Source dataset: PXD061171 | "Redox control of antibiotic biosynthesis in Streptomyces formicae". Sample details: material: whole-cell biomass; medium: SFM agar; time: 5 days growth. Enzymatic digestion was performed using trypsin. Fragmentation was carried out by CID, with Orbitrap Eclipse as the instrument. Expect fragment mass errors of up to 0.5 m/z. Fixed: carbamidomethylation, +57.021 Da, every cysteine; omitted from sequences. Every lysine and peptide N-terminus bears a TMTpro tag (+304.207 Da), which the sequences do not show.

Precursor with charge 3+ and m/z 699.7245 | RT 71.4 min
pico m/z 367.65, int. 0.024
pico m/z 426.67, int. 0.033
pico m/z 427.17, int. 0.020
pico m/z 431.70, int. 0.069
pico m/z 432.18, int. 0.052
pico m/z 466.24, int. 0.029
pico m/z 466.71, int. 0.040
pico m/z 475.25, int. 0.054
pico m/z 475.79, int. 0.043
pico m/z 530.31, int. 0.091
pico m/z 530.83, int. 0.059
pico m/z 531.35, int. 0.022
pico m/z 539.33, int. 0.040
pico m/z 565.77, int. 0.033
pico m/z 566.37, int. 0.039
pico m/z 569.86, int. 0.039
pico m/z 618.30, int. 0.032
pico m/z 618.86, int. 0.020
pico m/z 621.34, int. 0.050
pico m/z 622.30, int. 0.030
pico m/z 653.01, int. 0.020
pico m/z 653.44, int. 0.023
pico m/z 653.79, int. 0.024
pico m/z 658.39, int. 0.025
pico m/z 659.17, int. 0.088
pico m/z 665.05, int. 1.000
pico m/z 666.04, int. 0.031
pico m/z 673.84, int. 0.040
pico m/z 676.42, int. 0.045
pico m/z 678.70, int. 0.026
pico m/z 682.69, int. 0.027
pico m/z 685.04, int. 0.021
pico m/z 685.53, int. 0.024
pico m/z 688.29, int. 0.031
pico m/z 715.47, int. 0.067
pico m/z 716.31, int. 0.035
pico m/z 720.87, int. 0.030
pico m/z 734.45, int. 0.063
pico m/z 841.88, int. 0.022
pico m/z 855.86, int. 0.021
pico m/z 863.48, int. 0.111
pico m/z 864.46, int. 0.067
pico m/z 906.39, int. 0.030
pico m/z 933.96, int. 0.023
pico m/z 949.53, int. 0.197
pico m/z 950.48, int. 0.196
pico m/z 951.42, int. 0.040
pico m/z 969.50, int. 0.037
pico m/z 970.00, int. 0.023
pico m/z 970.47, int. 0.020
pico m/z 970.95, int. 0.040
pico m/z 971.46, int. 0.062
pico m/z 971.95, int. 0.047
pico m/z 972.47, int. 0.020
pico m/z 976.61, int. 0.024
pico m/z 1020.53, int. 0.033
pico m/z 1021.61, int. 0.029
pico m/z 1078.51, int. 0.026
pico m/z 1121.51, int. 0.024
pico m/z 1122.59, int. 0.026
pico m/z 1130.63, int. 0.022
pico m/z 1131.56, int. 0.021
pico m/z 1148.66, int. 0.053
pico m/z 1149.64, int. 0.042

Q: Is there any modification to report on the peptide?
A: No, none to report.

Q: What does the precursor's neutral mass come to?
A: It is 2096.152 Da, since (m/z − 1.00728) × 3 gives that value.

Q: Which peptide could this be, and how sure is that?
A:
- TTGGLELTAPHGLEAIGR (confidence 0.99)

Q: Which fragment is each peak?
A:
475.25: y9^2
621.34: b4
658.39: y6
715.47: y7
716.31: y7 13C
734.45: b5
863.48: b6
864.46: b6 13C
949.53: y9
976.61: b7
1020.53: y10
1130.63: b9-H2O
1148.66: b9
1149.64: b9 13C